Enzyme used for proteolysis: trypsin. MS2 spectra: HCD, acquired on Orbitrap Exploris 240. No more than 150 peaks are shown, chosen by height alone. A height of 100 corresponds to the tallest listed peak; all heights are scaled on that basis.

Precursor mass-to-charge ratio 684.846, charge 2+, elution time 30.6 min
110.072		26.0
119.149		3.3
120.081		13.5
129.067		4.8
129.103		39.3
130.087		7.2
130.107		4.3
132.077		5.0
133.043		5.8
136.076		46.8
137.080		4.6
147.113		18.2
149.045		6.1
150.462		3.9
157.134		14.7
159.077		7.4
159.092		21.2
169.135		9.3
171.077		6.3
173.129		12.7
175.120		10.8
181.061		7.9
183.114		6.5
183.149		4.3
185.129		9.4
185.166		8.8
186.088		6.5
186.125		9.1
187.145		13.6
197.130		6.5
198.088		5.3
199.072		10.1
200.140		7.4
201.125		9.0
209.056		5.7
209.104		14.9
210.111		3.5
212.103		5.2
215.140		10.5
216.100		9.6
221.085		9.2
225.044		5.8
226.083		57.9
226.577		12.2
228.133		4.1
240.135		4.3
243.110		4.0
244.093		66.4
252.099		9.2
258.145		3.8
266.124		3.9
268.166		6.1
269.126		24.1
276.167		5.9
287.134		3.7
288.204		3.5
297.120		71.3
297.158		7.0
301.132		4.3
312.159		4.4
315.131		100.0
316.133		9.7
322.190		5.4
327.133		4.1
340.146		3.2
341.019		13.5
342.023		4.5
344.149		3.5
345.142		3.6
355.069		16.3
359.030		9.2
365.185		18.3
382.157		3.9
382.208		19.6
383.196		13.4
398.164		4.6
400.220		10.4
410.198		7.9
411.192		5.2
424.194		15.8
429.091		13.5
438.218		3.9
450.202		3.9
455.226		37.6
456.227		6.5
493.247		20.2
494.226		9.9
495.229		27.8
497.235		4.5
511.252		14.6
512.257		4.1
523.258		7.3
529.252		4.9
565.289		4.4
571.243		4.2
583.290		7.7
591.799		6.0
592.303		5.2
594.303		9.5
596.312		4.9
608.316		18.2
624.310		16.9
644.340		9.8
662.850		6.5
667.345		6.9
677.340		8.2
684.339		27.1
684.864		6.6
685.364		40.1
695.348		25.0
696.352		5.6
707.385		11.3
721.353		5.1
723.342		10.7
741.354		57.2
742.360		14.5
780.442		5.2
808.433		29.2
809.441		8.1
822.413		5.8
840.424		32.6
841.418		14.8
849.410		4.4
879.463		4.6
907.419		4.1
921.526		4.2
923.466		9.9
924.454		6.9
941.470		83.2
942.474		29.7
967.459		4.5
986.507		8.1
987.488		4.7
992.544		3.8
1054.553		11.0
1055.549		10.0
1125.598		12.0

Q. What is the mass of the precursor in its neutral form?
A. Computed: 1367.677 Da. Method: (m/z − 1.00728) × 2.

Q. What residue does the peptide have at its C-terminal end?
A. D, aspartate.

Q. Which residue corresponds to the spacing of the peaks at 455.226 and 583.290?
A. The gap is 128.064, which matches glutamine (Q), residue mass 128.059.

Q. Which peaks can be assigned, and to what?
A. 455.226 (y4) | 583.290 (y5 +Q) | 741.354 (y7 +GT) | 840.424 (y8 +V) | 941.470 (y9 +T) | 1054.553 (y10 +I) | 1125.598 (y11 +A) | 244.093 (b2 +EN) | 315.131 (b3 +A) | 723.342 (y7-H2O) | 822.413 (y8-H2O) | 923.466 (y9-H2O) | 924.454 (y9-NH3) | 226.083 (b2-H2O) | 297.120 (b3-H2O) | 411.192 (b4-NH3) | 511.252 (b5-H2O) | 667.345 (b7-H2O) | 216.100 (a2) | 287.134 (a3) | 157.134 (internal AI-CO) | 159.077 (internal GT) | 173.129 (internal TV-CO) | 183.114 (internal TV-H2O) | 185.129 (internal AI) | 186.088 (internal NA) | 187.145 (internal IT-CO) | 197.130 (internal IT-H2O) | 201.125 (internal TV) | 209.104 (internal HA) | 215.140 (internal IT) | 240.135 (internal TVG-H2O) | 258.145 (internal TVG) | 266.124 (internal QH) | 322.190 (internal HAL) | 400.220 (internal NAIT) | 424.194 (internal GTQH) | 110.072 (imm. H) | 316.133 (b3 isotope) | 456.227 (y4 isotope) | 512.257 (b5-H2O isotope) | 742.360 (y7 isotope) | 942.474 (y9 isotope) | 1055.549 (y10 isotope)

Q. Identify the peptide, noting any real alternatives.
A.
* ENAITVGTQHALD - near certain

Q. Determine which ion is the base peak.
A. You are looking at b3 at m/z 315.131, which corresponds to the first 3 residues (ENA), charge 1+.

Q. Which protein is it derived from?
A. Mitochondrial outer membrane protein porin 3 (VDAC3, Q9SMX3), residues 208 to 220; the same sequence is also encoded elsewhere (other genes: 3).